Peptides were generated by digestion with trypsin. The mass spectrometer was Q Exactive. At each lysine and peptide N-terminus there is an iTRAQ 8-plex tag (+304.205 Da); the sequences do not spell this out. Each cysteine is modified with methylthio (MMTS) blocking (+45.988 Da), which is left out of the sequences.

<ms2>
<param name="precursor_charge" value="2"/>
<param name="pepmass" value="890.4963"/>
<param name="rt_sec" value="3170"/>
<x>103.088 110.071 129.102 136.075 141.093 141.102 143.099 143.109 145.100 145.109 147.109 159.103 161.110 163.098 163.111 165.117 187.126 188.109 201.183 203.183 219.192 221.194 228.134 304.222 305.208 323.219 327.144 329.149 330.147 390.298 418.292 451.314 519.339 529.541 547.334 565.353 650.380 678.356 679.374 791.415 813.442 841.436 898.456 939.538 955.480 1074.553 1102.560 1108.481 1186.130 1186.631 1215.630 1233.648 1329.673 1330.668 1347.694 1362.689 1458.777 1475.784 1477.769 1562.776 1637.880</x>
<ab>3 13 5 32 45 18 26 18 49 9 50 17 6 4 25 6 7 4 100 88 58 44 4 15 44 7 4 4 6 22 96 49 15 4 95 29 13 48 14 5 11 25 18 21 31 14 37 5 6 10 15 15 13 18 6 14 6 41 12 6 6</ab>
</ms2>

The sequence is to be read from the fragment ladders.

The uncharged mass of the precursor at m/z 890.4963 (2+) is 1778.978 Da.

y series (read from the C-terminus; start 19.018, water plus a proton):
y1 451.314: +432.296 = K(+304.21)
y2 565.353: +114.039 = N
y? 939.538: +374.185 = an open gap
y? 1233.648: +294.110 = a gap consistent with F + M(+15.99), or M + Y
y? 1362.689: +129.041 = E
Final y -> MH+: 417.30 = L/I with the terminal +304.21

Here is the b series, read from the N-terminus and starting from a proton (1.007):
b1 418.292: +417.285 = L/I with the terminal +304.21
b2 547.334: +129.042 = E
b4 841.436: +294.102 = a gap consistent with F + M(+15.99), or M + Y
b5 898.456: +57.020 = G
b6 955.480: +57.024 = G
b8 1215.630: +260.150 = a gap consistent with F + L/I
b9 1329.673: +114.043 = N
From: last b ion; to: whole peptide (MH+ - H2O); difference: 432.30 = K(+304.21)

From these steps alone: LE[294.102 Da]GG[260.150 Da]NK. L stands for leucine or isoleucine, which have the same mass.

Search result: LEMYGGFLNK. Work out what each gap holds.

294.102 Da is MY, whose residues add up to 294.104.
260.150 Da is FL, whose residues add up to 260.152.
Its calculated mass is 1778.985 Da, and the precursor gives 1778.978.

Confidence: almost certain
Peak assignments: 136.075 [immonium Y], 305.208 [intact tag], 390.298 [a1], 418.292 [b1], 451.314 [y1], 519.339 [a2], 547.334 [b2], 565.353 [y2], 650.380 [a3], 813.442 [a4], 841.436 [b4], 898.456 [b5], 939.538 [y6], 955.480 [b6], 1215.630 [b8], 1233.648 [y8], 1329.673 [b9], 1330.668 [b9 iso1], 1362.689 [y9]